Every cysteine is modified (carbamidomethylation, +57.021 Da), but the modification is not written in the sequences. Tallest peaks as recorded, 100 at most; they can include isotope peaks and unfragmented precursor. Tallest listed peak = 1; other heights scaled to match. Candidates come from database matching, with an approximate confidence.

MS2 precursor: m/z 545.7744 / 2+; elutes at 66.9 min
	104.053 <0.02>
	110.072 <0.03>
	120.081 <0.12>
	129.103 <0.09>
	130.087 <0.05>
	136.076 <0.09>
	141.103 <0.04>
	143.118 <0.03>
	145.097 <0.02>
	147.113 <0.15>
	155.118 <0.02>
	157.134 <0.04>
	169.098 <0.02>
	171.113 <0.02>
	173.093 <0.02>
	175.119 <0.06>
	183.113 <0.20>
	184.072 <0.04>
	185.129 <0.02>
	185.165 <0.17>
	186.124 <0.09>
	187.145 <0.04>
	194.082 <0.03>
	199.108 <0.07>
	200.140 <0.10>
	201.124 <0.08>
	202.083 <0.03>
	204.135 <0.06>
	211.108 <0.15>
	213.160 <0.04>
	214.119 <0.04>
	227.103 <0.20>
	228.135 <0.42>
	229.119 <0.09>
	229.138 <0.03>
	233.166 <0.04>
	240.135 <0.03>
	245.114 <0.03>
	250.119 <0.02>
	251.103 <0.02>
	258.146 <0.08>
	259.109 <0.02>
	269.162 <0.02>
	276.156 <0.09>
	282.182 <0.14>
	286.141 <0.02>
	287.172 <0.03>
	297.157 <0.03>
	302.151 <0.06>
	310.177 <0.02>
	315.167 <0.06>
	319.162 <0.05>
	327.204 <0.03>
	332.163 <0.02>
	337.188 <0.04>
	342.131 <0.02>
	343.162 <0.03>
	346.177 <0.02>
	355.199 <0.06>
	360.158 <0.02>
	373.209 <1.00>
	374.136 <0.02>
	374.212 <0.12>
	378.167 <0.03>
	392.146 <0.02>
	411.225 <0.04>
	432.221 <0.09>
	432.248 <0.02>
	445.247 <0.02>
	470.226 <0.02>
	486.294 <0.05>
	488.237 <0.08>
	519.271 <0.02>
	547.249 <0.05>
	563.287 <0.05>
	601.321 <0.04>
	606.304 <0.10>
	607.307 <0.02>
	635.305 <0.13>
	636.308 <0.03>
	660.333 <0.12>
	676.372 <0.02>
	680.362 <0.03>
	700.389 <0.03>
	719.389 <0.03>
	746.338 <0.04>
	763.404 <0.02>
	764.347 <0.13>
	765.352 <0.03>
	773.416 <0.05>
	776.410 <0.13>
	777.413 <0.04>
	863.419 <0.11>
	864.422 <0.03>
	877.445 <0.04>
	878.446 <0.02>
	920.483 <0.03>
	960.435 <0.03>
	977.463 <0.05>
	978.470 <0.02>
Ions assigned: immonium F 120.081, y1-H2O 129.103, y1-NH3 130.087, y1 147.113, int NV-CO 186.124, int PE-CO 199.108, a2 200.140, int VE-CO 201.124, b2-NH3 211.108, int NV 214.119, int PE 227.103, b2 228.135, int VE 229.119, b2 M+1 229.138, y2-H2O 258.146, y2 276.156, b3-NH3 310.177, b3 327.204, int DPE 342.131, int NVE 343.162, y3-H2O 355.199, int FDP 360.158, y3 373.209, int EFD-H2O 374.136, y3 M+1 374.212, int EFD 392.146, y4-H2O 470.226, y4 488.237, y5 635.305, y5 M+1 636.308, y6-H2O 746.338, y6 764.347, y6 M+1 765.352, y7 863.419, y7 M+1 864.422, y8-NH3 960.435, y8 977.463, y8 M+1 978.470
Match: LNVEFDPEK
Certainty: very strong, 99%
Mods: none | Elemental formula: C49H75N11O17 | Calculated mass: 1089.5342 Da | Error: +0.0 ppm | Protein match: ABC transporter, substrate-binding protein, family 5 (HMPREF0397_1636, D5REK1) | Organism: Fusobacterium nucleatum | Order not shown by the fragments: none
Probable co-eluting peptide: VINSIMLDGK, 2+, precursor 545.30. Ions: y2 204.135, b2 213.160, y3 319.162, y4 432.248, y5 563.287, y6 676.372, y7 763.404, y8 877.445

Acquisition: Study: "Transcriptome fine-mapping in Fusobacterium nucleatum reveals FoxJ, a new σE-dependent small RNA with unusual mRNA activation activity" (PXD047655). Species sampled: Fusobacterium nucleatum subsp. nucleatum ATCC 23726. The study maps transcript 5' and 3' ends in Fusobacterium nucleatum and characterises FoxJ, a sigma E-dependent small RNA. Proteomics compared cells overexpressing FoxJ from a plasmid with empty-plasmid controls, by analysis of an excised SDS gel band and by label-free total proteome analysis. Sample details: strain: ATCC 23726; material: cells; genome: NZ_CP028109.1. The proteins were cleaved with trypsin. The mass spectrometer used was Orbitrap Fusion, with HCD as the fragmentation method.